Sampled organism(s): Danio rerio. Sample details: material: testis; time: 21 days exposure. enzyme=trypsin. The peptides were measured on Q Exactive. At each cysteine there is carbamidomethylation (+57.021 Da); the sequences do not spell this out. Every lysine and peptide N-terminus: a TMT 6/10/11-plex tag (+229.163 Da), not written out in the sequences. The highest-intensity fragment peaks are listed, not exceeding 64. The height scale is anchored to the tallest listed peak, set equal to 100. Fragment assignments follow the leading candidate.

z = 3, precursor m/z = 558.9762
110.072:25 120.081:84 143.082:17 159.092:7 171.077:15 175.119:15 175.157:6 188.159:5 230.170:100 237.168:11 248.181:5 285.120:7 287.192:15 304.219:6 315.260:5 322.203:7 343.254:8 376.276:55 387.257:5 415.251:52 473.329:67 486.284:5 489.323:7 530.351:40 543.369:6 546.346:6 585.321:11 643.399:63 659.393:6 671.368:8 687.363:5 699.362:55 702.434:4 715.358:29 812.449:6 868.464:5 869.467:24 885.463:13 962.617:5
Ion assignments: no ion series assigned
Match: no reliable match
Precursor neutral mass: 1673.907 Da